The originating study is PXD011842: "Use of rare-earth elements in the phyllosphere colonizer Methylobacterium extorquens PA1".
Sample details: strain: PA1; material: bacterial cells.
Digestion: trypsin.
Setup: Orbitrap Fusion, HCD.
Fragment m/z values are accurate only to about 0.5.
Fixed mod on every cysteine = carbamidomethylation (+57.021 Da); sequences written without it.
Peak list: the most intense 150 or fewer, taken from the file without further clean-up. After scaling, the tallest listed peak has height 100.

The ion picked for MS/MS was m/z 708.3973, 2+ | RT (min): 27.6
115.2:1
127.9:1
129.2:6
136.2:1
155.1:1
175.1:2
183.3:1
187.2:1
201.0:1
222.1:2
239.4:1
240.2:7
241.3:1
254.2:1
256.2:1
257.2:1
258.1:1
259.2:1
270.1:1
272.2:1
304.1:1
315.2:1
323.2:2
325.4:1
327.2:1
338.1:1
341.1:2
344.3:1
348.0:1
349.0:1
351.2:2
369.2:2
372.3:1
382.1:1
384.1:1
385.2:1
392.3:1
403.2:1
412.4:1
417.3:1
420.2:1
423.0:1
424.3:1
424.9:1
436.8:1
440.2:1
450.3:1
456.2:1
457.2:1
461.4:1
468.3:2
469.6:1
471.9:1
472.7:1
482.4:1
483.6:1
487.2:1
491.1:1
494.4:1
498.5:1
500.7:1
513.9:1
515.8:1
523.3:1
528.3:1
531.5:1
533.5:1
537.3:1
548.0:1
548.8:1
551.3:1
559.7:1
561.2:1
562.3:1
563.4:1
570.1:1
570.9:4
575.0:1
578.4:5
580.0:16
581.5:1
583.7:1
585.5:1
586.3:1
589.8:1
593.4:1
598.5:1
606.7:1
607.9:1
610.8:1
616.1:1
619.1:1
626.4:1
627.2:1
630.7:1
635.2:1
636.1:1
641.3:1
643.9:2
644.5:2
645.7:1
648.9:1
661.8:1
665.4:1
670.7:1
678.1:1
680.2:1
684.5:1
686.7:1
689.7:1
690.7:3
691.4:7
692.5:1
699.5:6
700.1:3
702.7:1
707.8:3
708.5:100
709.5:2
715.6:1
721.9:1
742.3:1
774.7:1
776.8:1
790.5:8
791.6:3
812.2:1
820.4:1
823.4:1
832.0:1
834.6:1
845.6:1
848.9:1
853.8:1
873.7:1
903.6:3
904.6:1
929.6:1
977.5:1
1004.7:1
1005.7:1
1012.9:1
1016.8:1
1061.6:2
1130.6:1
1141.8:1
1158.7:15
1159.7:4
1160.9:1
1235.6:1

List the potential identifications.
1) EKPGTIVISTSQR	0.99

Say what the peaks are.
175.1 = y1, 240.2 = b2-H2O, 327.2 = a3, 372.3 = y3-H2O, 570.9 = y11-H2O++, 578.4 = y5, 580.0 = y11++, 626.4 = b6, 643.9 = y12++, 691.4 = y6, 692.5 = y6 13C, 699.5 = prec-H2O++, 790.5 = y7, 791.6 = y7 13C, 903.6 = y8, 904.6 = y8 13C, 1061.6 = y10, 1158.7 = y11, 1159.7 = y11 13C

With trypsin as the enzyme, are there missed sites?
No site was missed.